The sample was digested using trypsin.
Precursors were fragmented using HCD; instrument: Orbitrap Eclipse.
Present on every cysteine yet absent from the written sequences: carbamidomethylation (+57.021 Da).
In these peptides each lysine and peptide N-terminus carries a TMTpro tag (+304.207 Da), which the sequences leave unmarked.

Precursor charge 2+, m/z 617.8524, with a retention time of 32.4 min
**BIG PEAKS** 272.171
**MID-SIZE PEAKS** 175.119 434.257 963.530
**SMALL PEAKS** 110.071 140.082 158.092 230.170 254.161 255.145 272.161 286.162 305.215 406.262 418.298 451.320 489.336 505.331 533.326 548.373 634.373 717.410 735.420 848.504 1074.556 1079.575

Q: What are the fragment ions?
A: 175.119: y1 | 272.171: y2 | 434.257: b1 | 533.326: b2 | 634.373: b3 | 735.420: b4 | 848.504: b5 | 963.530: b6 | 158.092: y1-17 | 254.161: y2-18 | 255.145: y2-17 | 717.410: b4-18 | 406.262: a1 | 505.331: a2 | 305.215: cleaved tag

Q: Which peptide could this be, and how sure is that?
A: EVTTIDPR [99%]

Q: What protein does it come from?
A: ATP-dependent RNA helicase DHX8 (Dhx8, A2A4P0), residues 1188 to 1195.

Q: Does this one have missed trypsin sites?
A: Missed sites: 0.